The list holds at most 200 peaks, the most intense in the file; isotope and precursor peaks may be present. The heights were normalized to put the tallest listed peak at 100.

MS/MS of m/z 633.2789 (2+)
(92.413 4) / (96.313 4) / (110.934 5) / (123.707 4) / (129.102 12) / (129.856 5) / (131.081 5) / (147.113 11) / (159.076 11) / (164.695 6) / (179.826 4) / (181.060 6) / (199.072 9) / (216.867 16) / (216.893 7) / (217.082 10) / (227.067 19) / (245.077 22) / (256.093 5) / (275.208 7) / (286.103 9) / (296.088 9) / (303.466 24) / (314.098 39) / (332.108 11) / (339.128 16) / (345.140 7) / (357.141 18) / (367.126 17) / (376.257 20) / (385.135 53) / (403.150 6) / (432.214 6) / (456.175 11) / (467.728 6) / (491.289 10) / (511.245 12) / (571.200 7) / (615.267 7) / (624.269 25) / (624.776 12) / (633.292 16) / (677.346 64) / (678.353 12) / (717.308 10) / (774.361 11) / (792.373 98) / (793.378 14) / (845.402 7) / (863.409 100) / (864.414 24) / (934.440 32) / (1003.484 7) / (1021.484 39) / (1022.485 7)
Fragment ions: 147.113 = y1; 275.208 = y2; 376.257 = y3; 491.289 = y4; 677.346 = y6; 792.373 = y7; 863.409 = y8; 432.214 = y8 2+; 934.440 = y9; 467.728 = y9 2+; 1021.484 = y10; 511.245 = y10 2+; 245.077 = b2; 332.108 = b3; 403.150 = b4; 129.102 = y1-H2O; 774.361 = y7-H2O; 845.402 = y8-H2O; 1003.484 = y10-H2O; 227.067 = b2-H2O; 314.098 = b3-H2O; 385.135 = b4-H2O; 456.175 = b5-H2O; 571.200 = b6-H2O; 217.082 = a2; 624.269 = prec-H2O 2+; 131.081 = internal SA-CO; 159.076 = internal SA; 345.140 = internal DSAA; 624.776 = prec-H2O 2+ isotope; 678.353 = y6 isotope; 793.378 = y7 isotope; 864.414 = y8 isotope; 1022.485 = y10 isotope
Candidates, best first:
#1 EDSAADGEDTKK, near certain, 99%
Chemical formula: C49H80N14O25
Monoisotopic mass: 1264.5419 Da
Bonds covered: 9 of 11
Protein match: Anon1A4 (Df31, O16043)
Position in protein: 97-108
Measured neutral mass: 1264.543 Da
Order not shown by the fragments: E1-D2, G7-E8

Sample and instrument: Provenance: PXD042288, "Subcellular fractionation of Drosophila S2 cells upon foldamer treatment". Source organism: Drosophila melanogaster. Cells were separated with a subcellular protein fractionation kit with an adapted MNase step, then digested by iST with SP3. Peptides were run on nanoLC C18 with a 50-min gradient and DDA on a Q Exactive HF or Orbitrap Exploris 480. Recorded for this sample: material: cultured cells; medium: Schneider's Drosophila medium; time: 48 h. For digestion, trypsin was used. MS instrument: Q Exactive HF | fragmentation: HCD.